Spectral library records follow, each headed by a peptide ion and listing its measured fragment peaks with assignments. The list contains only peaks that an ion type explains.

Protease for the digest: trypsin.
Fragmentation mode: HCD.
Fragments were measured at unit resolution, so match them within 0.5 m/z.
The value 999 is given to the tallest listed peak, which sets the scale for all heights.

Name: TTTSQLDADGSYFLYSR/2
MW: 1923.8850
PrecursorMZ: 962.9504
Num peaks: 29
157.1 50 y1-H2O
175.1 110 y1 or a2
185.0 187 b2-H2O
203.1 105 b2
245.0 61 y2-NH3
262.2 194 y2
286.1 210 b3-H2O
391.0 48 b4
425.1 199 y3
491.2 76 a5
501.3 50 b5-H2O
538.3 201 y4
668.2 48 y5-NH3
685.2 44 y5
848.3 61 y6
935.3 62 y7
992.4 699 y8
1107.4 487 y9
1108.4 209 y9 iso1
1178.5 655 y10
1179.4 179 y10 iso1
1275.5 86 y11-H2O
1293.5 999 y11
1294.5 354 y11 iso1
1406.6 552 y12
1407.5 171 y12 iso1
1517.6 59 y13-NH3
1534.7 40 y13
1603.6 57 y14-H2O
ID confidence: 0.99

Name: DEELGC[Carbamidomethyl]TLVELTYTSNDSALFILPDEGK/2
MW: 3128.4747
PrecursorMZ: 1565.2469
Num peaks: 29
204.0 216 y2
244.9 57 b2
315.1 132 y3-H2O
333.0 141 y3
356.0 60 b3-H2O
374.1 224 b3
431.2 49 y4-NH3
448.0 126 y4
487.1 80 b4
526.2 84 b5-H2O
527.2 219 y5-H2O
544.1 71 b5
545.2 999 y5
546.1 325 y5 iso1
658.3 614 y6
659.2 93 y6 iso1
704.3 94 b6
771.4 57 y7
787.1 64 b7-H2O
900.3 97 b8-H2O
918.2 103 b8
918.5 208 y8
919.3 152 y8 iso1
1013.6 49 y9-H2O
1017.4 75 b9
1031.4 106 y9
1102.5 52 y10
1189.5 80 y11
1304.6 56 y12
ID confidence: 0.99

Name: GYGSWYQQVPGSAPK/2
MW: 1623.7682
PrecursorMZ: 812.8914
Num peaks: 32
129.1 54 y1-H2O
136.1 152 Y immonium
147.1 51 y1
159.1 202 W immonium
193.0 146 a2
221.0 104 b2
226.2 82 y2-H2O
244.2 343 y2
278.0 43 b3
315.2 73 y3
347.1 33 b4-H2O
365.1 48 b4
402.1 37 y4
459.1 45 y5
523.2 59 a5
533.2 64 b5-H2O
534.1 26 b5-H2O iso1
538.3 67 y6-H2O
551.2 36 b5
556.2 999 y6
557.2 172 y6 iso1
655.3 125 y7
656.3 43 y7 iso1
696.2 31 b6-H2O
783.4 107 y8
893.4 20 y9-H2O
894.4 107 y9-NH3
895.3 29 y9-NH3 iso1
911.4 124 y9
912.4 25 y9 iso1
1074.5 156 y10
1075.5 50 y10 iso1
ID confidence: 0.99